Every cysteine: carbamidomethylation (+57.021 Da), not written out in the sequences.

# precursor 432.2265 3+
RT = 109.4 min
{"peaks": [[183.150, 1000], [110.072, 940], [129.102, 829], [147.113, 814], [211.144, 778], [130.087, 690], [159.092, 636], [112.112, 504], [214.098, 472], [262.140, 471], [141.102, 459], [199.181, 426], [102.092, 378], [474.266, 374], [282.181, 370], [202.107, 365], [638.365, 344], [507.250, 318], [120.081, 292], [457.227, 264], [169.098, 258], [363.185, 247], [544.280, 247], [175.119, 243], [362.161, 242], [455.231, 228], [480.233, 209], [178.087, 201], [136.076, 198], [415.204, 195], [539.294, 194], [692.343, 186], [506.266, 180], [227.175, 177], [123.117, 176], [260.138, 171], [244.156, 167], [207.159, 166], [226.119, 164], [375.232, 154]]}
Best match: [Delta:H(2)C(2)]-LAAPSHWMLDK
Assignment confidence: fairly confident
Modifications: an acetaldehyde adduct on the N-terminus | Theoretical neutral mass: 1293.6540 Da | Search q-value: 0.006 | Protein: Small ribosomal subunit protein eS4 (rps-4, Q9N3X2) | Measured neutral mass: 1293.658 Da
Peak labels: 110.072 [H immonium]; 112.112 [a1]; 129.102 [y1-H2O]; 130.087 [y1-NH3]; 141.102 [int AP-CO]; 147.113 [y1]; 159.092 [W immonium]; 169.098 [int AP]; 183.150 [a2]; 211.144 [b2]; 262.140 [y2]; 282.181 [b3]; 415.204 [y6 2+]; 506.266 [y4]; 507.250 [y8 2+]; 692.343 [y5]

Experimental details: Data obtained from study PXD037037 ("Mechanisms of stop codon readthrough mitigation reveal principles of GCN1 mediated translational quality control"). Organisms in this study: Caenorhabditis elegans and Homo sapiens. The proteins had been digested by trypsin. Tandem mass spectra were obtained on Q Exactive HF by means of HCD fragmentation.